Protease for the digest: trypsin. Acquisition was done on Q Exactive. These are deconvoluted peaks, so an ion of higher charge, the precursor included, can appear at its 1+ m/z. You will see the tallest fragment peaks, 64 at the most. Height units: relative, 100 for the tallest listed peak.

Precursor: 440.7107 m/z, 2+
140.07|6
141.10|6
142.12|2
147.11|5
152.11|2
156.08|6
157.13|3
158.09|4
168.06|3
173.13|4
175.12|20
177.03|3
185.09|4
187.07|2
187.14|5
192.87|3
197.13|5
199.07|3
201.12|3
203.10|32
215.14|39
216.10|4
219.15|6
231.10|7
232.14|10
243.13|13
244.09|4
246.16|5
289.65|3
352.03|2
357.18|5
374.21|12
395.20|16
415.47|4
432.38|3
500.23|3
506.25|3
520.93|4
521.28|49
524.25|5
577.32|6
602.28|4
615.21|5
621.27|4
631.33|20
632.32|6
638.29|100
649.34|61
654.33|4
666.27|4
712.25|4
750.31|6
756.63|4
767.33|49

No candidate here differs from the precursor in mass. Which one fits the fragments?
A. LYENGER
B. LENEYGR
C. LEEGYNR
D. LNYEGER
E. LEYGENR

Best fit: B
b and y ion matches: 2 for A, 8 for B, 4 for C, 2 for D and 4 for E.

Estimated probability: 0.99
Marked peaks:
ion	m/z
y1-NH3	158.09
y1	175.12
a2	215.14
internal EN-CO	216.10
y2	232.14
b2	243.13
internal EN	244.09
b3	357.18
y3	395.20
y4	524.25
y5-NH3	621.27
y5	638.29
y6-NH3	750.31
y6	767.33